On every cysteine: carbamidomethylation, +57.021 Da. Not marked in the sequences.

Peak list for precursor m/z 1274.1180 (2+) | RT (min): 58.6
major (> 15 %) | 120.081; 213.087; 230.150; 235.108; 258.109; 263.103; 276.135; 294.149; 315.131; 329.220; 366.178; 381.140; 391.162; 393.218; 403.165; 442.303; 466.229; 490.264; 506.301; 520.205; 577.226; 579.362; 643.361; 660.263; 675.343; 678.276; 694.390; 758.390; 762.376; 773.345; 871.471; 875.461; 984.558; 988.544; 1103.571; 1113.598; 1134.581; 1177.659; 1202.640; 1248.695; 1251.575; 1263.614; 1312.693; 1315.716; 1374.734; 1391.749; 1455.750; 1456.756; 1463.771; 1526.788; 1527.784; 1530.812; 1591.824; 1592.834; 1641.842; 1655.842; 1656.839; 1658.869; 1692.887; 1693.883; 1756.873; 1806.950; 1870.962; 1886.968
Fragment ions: 294.149 y2+, 393.218 y3+, 506.301 y4+, 643.361 y5+, 758.390 y6+, 871.471 y7+, 984.558 y8+, 1113.598 y9+, 1312.693 y11+, 1455.750 y12+, 1526.788 y13+, 1655.842 y14+, 1756.873 y15+, 263.103 b2+, 391.162 b3+, 520.205 b4+, 577.226 b5+, 678.276 b6+, 230.150 y2-CH4SO+, 329.220 y3-CH4SO+, 442.303 y4-CH4SO+, 579.362 y5-CH4SO+, 694.390 y6-CH4SO+, 1177.659 y10-CH4SO+, 1248.695 y11-CH4SO+, 1391.749 y12-CH4SO+, 1692.887 y15-CH4SO+, 660.263 b6-H2O+, 773.345 b7-H2O+, 235.108 a2+, 258.109 int. QE, 276.135 int. FQ, 315.131 int. QEG, 366.178 int. IDH, 120.081 imm(F), 1456.756 y12+ M+1, 1527.784 y13+ M+1, 1656.839 y14+ M+1, 1693.883 y15-CH4SO+ M+1
Candidate peptides:
1. DFQEGTLTEAE(me)AQELIDHIVM(ox)K | probable, 90%
Molecular formula: C110H175N27O40S | Monoisotopic mass: 2546.2210 Da | Matched intensity: 68% | Bond coverage: 18 of 21 | Order taken from the database: D1-F2, A12-Q13, M21-K22

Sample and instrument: The sample was obtained from Prevotella intermedia ATCC 25611 = DSM 20706. Conditions of this sample: strain: ATCC 25611; medium: brain-heart infusion and tryptic soy broth with hemin, vitamin K and cysteine; time: 24 h growth. The digesting enzyme was trypsin. Measured on Orbitrap Fusion Lumos.